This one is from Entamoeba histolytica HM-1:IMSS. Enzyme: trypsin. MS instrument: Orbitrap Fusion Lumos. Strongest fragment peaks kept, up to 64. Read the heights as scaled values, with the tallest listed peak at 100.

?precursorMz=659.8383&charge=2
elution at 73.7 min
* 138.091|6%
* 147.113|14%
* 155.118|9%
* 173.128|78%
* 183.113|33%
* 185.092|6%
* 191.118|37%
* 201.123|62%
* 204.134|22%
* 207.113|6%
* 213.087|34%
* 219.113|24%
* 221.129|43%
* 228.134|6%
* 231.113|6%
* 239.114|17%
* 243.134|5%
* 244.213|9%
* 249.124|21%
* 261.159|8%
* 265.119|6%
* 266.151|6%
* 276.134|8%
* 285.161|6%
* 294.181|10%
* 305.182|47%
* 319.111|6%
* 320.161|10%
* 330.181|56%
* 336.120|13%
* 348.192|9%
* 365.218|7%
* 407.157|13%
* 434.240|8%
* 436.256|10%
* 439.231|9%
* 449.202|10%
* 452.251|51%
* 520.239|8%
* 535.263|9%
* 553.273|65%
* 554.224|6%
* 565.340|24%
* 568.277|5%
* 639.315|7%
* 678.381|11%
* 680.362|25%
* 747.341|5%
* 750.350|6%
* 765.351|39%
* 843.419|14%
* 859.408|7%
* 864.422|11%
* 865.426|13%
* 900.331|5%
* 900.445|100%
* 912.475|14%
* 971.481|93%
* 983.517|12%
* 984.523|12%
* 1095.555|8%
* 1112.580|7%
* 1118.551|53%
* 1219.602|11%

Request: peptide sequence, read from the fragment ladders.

The precursor is at m/z 659.8383, its charge is 2+, and its neutral mass is 1317.662 Da.

Reading from the C-terminal end, the y series starts at water plus a proton (19.018):
y1 147.113: +128.095 = K
y2 204.134: +57.021 = G
y3 305.182: +101.048 = T
y4 452.251: +147.069 = F
y5 565.340: +113.089 = L/I
y6 680.362: +115.022 = D
y7 843.419: +163.057 = Y
y8 900.445: +57.026 = G
y9 971.481: +71.036 = A
y10 1118.551: +147.070 = F
y11 1219.602: +101.051 = T
Delta (MH+ - last y): 99.07 = V

The b-ion series, read from the N-terminus, with a start of 1.007 (one proton):
b2 201.123: +200.116 = a gap consistent with L/I + S, or T + V
b3 348.192: +147.069 = F
b 639.315: +291.123 = a gap consistent with Q + Y

Match = VTFAGYDIFTGK, mass (calc.) = 1317.661 Da. Telling L from I takes more than these masses.

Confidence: 0.99
Fragment matches: 900.445: y8, 971.481: y9, 173.128: a2, 201.123: b2, 330.181: b3-H2O, 1118.551: y10, 452.251: y4, 305.182: y3, 221.129: int(TF-CO), 191.118: int(FA-CO), 183.113: b2-H2O, 680.362: y6, 219.113: int(FA), 565.340: y5, 204.134: y2, 249.124: int(TF), 147.113: y1, 843.419: y7, 407.157: int(AGYD), 336.120: int(GYD), 1219.602: y11, 449.202: int(GYDI), 320.161: int(TFA), 348.192: b3, 276.134: int(FAG), 261.159: int(IF), 434.240: y4-H2O, 639.315: b6, 231.113: int(TF-H2O)
Likely interfering peptide: HTSLNPDVQASFLEAAFK, charge 3, m/z 659.00; its peaks: 239.114: b2, 294.181: y2, 365.218: y3, 436.256: y4, 439.231: b4, 553.273: b5, 678.381: y6, 765.351: b7, 864.422: b8, 983.517: y9